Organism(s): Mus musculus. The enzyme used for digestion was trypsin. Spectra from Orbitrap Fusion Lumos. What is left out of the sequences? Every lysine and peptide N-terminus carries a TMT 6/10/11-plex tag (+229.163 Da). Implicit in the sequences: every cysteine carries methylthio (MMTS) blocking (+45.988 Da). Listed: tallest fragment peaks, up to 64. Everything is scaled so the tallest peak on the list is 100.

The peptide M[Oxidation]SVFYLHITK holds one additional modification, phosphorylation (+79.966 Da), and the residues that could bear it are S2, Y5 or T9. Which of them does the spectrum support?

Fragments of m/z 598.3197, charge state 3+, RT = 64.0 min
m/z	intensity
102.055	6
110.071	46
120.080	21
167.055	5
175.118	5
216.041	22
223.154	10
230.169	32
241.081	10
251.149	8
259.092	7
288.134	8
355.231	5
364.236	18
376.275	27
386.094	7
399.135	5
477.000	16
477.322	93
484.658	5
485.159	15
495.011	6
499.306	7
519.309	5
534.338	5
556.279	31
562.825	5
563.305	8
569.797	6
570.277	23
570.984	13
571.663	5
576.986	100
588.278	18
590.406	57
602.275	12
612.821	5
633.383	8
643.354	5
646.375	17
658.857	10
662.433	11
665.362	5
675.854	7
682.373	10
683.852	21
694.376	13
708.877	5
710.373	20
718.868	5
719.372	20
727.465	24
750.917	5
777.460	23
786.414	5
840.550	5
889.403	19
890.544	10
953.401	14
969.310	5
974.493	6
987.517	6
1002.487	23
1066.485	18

Y5 accounts for b3+ at 563.305, y8++ at 665.362 and b4+ at 710.373, which S2 cannot do. What is seen for y2+ at 477.322, y3+ at 590.406 and y4+ at 727.465 fits Y5 and does not fit T9. The site is Y5, that is, M[Oxidation]SVFY[Phospho]LHITK.

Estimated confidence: 99%
Ions assigned: {"576.986": "prec-CH4SO+++", "477.322": "y2+", "590.406": "y3+", "110.071": "immonium H", "230.169": "intact tag", "376.275": "y1+", "727.465": "y4+", "1002.487": "b6-CH4SO+", "216.041": "immonium Y(ph)", "120.080": "immonium F", "710.373": "b4+", "889.403": "b5-CH4SO+", "1066.485": "b6+", "364.236": "y4++", "646.375": "b4-CH4SO+", "953.401": "b5+", "602.275": "b7++", "563.305": "b3+", "499.306": "b3-CH4SO+", "708.877": "y9++", "665.362": "y8++", "355.231": "y4-H2O++", "840.550": "y5+"}